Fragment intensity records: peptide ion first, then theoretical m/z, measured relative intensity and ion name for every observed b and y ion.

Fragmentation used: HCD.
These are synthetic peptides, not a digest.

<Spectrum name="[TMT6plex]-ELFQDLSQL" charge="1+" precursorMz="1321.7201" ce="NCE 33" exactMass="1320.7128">
<Mz>1190.625 1062.567 975.535 862.451 747.424 619.365 472.297 359.213</Mz>
<relInt>120 200 290 999 230 320 340 300</relInt>
<ion>"b8" "b7" "b6" "b5" "b4" "b3" "b2" "b1"</ion>
</Spectrum>

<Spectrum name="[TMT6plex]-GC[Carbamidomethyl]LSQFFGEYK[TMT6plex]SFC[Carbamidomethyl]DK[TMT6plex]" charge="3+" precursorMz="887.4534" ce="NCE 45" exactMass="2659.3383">
<Mz>1255.598 1126.555 1069.534 922.465 885.434 798.402 775.397 651.333 647.338 560.306 491.303 447.222 376.276 326.170 287.192</Mz>
<relInt>110 110 120 230 180 130 470 140 340 300 90 709 999 30 250</relInt>
<ion>"b9" "b8" "b7" "b6" "y5" "y4" "b5" "y3" "b4" "b3" "y2" "b2" "y1" "y3 2+" "b1"</ion>
</Spectrum>

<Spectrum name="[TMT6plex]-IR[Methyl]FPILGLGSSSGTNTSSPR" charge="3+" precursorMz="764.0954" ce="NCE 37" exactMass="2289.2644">
<Mz>1420.703 1307.619 1250.597 1210.787 1153.766 1137.513 1080.492 1058.584 1040.682 993.460 983.660 906.428 870.576 819.396 764.956 762.374 736.445 692.929 661.326 649.413 605.897 577.387 547.283 520.845 492.334 446.236 435.792 379.250 359.204 343.254 330.723 272.172 257.189 175.119</Mz>
<relInt>80 310 120 80 90 929 400 60 539 490 160 599 270 509 280 210 120 90 310 370 579 559 280 999 390 350 539 220 200 130 150 370 200 200</relInt>
<ion>"y15" "y14" "y13" "b9" "b8" "y12" "y11" "b19 2+" "b7" "y10" "b6" "y9" "b5" "y8" "b13 2+" "y7" "b12 2+" "b11 2+" "y6" "b10 2+" "b9 2+" "b8 2+" "y5" "b7 2+" "b6 2+" "y4" "b5 2+" "b4 2+" "y3" "b1" "b3 2+" "y2" "b2 2+" "y1"</ion>
</Spectrum>

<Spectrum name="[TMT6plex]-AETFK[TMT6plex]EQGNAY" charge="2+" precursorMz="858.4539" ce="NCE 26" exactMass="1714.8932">
<Mz>1415.700 1349.747 1292.725 1286.658 1185.610 1164.667 1038.542 1035.624 767.917 732.398 708.354 678.366 675.377 646.866 582.837 552.241 531.298 518.316 430.250 301.207</Mz>
<relInt>160 20 20 150 70 70 80 70 999 729 20 60 160 330 230 20 60 110 120 80</relInt>
<ion>"y10" "b8" "b7" "y9" "y8" "b6" "y7" "b5" "b10 2+" "b9 2+" "y10 2+" "b4" "b8 2+" "b7 2+" "b6 2+" "y5" "b3" "b5 2+" "b2" "b1"</ion>
</Spectrum>

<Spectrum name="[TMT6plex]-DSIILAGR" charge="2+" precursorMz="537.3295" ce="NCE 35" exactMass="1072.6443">
<Mz>899.540 842.518 771.481 729.462 658.397 642.430 545.313 529.346 432.229 416.262 345.197 303.178 232.140 175.119</Mz>
<relInt>120 210 470 599 999 110 879 180 270 140 430 110 90 609</relInt>
<ion>"b7" "b6" "b5" "y7" "b4" "y6" "b3" "y5" "b2" "y4" "b1" "y3" "y2" "y1"</ion>
</Spectrum>

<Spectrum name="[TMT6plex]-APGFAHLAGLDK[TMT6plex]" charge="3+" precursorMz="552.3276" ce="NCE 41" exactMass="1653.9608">
<Mz>845.529 810.446 732.445 673.387 661.408 604.387 602.350 497.787 491.303 462.269 455.282 405.727 376.276 301.207</Mz>
<relInt>110 40 370 999 260 70 480 10 140 30 120 220 360 270</relInt>
<ion>"y6" "b6" "y5" "b5" "y4" "y3" "b4" "b8 2+" "y2" "b7 2+" "b3" "b6 2+" "y1" "b1"</ion>
</Spectrum>

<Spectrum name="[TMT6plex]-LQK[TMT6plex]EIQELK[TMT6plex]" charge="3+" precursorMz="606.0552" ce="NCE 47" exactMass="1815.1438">
<Mz>859.545 828.571 746.461 664.403 618.402 599.882 535.852 489.360 479.310 471.313 414.789 376.276 343.254</Mz>
<relInt>140 80 220 80 280 260 260 350 539 430 100 999 579</relInt>
<ion>"y5" "b3" "y4" "b7 2+" "y3" "b6 2+" "b5 2+" "y2" "b4 2+" "b2" "b3 2+" "y1" "b1"</ion>
</Spectrum>

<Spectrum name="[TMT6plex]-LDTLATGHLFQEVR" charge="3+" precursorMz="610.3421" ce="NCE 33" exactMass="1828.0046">
<Mz>1157.606 1086.569 985.521 928.500 901.519 844.498 791.441 778.420 743.450 713.898 686.373 678.357 672.413 649.869 579.307 576.335 559.329 543.788 531.289 519.793 493.264 464.754 458.281 403.230 343.254 274.187 175.119</Mz>
<relInt>50 140 180 160 729 150 869 230 410 150 80 999 340 100 60 330 390 80 190 749 130 320 160 60 70 420 210</relInt>
<ion>"y10" "y9" "y8" "y7" "b7" "b6" "y6" "b12 2+" "b5" "b11 2+" "y12 2+" "y5" "b4" "b10 2+" "y10 2+" "b9 2+" "b3" "y9 2+" "y4" "b8 2+" "y8 2+" "y7 2+" "b2" "y3" "b1" "y2" "y1"</ion>
</Spectrum>